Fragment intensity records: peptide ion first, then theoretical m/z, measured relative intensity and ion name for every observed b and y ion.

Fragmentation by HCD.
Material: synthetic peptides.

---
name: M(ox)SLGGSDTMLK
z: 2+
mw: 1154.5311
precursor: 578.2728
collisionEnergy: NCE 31
mz: [147.113,235.075,260.197,348.159,391.237,405.180,461.239,492.285,607.312,694.344,751.365,808.387,921.471,1008.503]
y: [0.14,0.38,0.11,0.27,0.05,0.02,0.02,0.11,0.04,0.07,0.21,1.00,0.29,0.13]
label: ["y1","b2","y2","b3","y3","b4","y9++","y4","y5","y6","y7","y8","y9","y10"]

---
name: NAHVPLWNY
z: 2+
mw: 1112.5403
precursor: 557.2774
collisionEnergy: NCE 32
mz: [182.081,296.124,323.146,409.719,422.215,482.203,519.267,632.352,818.431,932.474]
y: [0.42,0.17,0.57,0.06,1.00,0.04,0.10,0.56,0.15,0.07]
label: ["y1","y2","b3","b7++","b4","y3","b5","b6","b7","b8"]

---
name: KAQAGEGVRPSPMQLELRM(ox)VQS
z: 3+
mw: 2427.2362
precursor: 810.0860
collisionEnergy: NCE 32
mz: [106.050,200.139,234.108,328.198,399.235,449.249,456.257,541.291,585.299,655.338,719.367,741.389,749.397,766.384,775.909,840.430,844.435,878.440,896.972,897.490,922.479,975.023,987.001,991.524,1015.512,1051.030,1098.075,1115.059,1119.583,1150.578]
y: [0.12,0.81,0.19,0.56,0.44,0.25,0.06,0.12,0.12,0.06,0.12,0.12,0.19,0.19,0.12,0.12,0.12,0.12,0.06,0.12,0.44,0.19,0.19,0.06,0.69,0.81,0.06,0.63,1.00,0.81]
label: ["y1","b2","y2","b3","b4","b9++","b5","b11++","b6","b13++","b14++","b8","y6","y13++","b15++","b16++","y14++","y7","b17++","b9","y16++","b18++","y17++","y8","y18++","y19++","b20++","y20++","y9","y21++"]

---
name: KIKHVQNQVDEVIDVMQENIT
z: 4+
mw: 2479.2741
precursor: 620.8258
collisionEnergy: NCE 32
mz: [120.066,233.150,242.186,370.281,397.560,440.574,473.597,476.235,488.788,511.291,538.322,549.634,595.836,606.409,660.357,709.891,712.037,734.467,766.433,823.947,873.481,939.001,1003.030,1067.552,1075.637,1124.573]
y: [0.65,0.06,0.02,0.03,0.03,0.02,0.01,0.02,0.08,0.03,0.15,0.07,0.25,0.05,0.93,1.00,0.02,0.03,0.15,0.58,0.40,0.15,0.07,0.05,0.02,0.04]
label: ["y1","y2","b2","b3","b10+++","b11+++","b12+++","y4","b8++","b13+++","b9++","b14+++","b10++","b5","b11++","b12++","b18+++","b6","b13++","b14++","b15++","b16++","b17++","b18++","b9","b19++"]

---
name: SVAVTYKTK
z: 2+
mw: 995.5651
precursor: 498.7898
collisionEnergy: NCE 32
mz: [147.113,187.108,248.160,258.145,320.687,357.213,370.221,376.255,405.740,455.274,458.261,539.319,640.366,739.435,810.472]
y: [0.06,0.80,0.09,0.46,0.04,0.03,0.05,0.14,0.14,0.03,0.02,0.18,0.65,0.33,1.00]
label: ["y1","b2","y2","b3","y5++","b4","y6++","y3","y7++","y8++","b5","y4","y5","y6","y7"]